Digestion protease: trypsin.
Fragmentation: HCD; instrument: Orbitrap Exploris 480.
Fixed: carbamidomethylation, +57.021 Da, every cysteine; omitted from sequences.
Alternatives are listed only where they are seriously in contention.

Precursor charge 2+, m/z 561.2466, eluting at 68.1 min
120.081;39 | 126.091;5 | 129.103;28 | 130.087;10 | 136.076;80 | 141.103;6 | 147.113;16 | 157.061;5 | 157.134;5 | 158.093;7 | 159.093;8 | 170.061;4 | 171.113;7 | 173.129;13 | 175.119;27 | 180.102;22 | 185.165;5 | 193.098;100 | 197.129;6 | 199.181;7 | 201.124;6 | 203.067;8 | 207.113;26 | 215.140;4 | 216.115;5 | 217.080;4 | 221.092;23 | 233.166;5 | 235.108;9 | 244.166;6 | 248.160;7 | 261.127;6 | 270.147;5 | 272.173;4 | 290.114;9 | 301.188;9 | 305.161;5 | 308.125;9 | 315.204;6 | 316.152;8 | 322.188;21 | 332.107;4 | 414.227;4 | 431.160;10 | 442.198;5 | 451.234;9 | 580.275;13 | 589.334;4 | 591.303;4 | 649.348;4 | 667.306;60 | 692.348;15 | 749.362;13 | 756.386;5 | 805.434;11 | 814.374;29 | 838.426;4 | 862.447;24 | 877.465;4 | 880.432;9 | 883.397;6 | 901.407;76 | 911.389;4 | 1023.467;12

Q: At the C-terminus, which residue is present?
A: Arginine, i.e. R.

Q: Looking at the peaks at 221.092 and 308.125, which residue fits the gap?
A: Spacing 87.033 -> serine (S), residue mass 87.032.

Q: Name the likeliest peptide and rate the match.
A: GYSFSEEFR (very likely)

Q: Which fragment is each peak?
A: 120.081 is imm F; 136.076 is imm Y; 158.093 is y1-NH3; 175.119 is y1; 193.098 is a2; 207.113 is int. SF-CO; 221.092 is b2; 235.108 is int. SF; 290.114 is b3-H2O; 305.161 is y2-NH3; 308.125 is b3; 322.188 is y2; 442.198 is y7-H2O^2+; 451.234 is y3; 580.275 is y4; 667.306 is y5; 814.374 is y6; 883.397 is y7-H2O; 901.407 is y7

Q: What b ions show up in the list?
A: b2 and b3.

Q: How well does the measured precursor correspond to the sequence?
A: That is an error of -3.5 ppm, since the calculated m/z is 561.2485.

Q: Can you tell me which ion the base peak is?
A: For m/z 193.098, the assignment is a2: the first 2 residues (GY), charge 1+, minus CO.

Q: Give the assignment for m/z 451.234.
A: What appears at m/z 451.234 is y3, namely the last 3 residues (EFR), charge 1+.